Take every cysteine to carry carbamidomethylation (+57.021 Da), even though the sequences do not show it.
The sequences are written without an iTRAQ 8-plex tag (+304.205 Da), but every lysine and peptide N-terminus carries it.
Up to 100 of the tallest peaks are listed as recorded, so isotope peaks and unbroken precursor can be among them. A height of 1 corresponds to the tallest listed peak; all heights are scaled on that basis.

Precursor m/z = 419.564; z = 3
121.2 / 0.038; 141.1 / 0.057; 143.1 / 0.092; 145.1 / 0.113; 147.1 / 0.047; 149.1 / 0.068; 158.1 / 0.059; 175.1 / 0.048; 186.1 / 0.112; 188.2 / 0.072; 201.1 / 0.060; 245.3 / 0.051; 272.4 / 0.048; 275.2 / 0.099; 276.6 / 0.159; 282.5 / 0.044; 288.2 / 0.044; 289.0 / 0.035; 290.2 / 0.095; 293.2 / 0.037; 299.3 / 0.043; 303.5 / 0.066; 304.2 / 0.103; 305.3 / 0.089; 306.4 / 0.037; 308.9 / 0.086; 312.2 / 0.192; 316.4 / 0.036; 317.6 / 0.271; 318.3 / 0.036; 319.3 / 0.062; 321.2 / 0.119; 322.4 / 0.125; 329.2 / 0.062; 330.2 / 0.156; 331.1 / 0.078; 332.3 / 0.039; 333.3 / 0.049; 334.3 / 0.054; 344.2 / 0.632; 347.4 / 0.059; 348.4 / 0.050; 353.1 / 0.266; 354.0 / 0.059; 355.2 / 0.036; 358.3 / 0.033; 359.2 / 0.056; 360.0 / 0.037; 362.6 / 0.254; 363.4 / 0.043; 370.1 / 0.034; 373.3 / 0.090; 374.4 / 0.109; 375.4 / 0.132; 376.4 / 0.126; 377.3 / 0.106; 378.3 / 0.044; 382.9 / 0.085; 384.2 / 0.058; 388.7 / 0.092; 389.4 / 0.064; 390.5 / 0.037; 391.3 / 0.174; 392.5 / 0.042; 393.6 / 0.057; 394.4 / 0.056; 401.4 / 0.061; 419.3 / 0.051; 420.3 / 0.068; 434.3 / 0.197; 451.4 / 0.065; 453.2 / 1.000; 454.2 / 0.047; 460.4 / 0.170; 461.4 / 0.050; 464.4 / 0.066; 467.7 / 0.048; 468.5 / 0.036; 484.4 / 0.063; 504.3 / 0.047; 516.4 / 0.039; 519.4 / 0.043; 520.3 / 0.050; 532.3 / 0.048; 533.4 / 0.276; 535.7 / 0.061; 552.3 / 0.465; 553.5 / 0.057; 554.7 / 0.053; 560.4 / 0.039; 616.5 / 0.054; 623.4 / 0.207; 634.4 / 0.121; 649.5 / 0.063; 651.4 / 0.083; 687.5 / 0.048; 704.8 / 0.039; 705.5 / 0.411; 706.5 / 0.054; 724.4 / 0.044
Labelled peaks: [(175.1, "y1"), (290.2, "y2"), (453.2, "y3"), (552.3, "y4"), (276.6, "y4^2"), (623.4, "y5"), (312.2, "y5^2"), (724.4, "y6"), (362.6, "y6^2"), (434.3, "b1"), (533.4, "b2"), (634.4, "b3"), (705.5, "b4"), (344.2, "b4-18^2"), (454.2, "y3 iso1"), (706.5, "b4 iso1")]
Best match: EVTAVYDR (near certain)
Monoisotopic mass: 1255.6715 Da
Share of listed intensity explained: 41%
Stretches of unproven order: none

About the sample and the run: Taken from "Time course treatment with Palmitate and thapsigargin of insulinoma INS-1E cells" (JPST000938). Species of origin: Rattus rattus. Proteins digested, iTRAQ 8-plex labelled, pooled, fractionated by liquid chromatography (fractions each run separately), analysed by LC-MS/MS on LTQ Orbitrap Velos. Sample details: material: INS-1E insulinoma cells; strain: INS-1E. Digestion protease: trypsin. Note that the data were acquired on LTQ Orbitrap Velos with CID fragmentation. The fragment scans are low resolution (about ±0.5 m/z).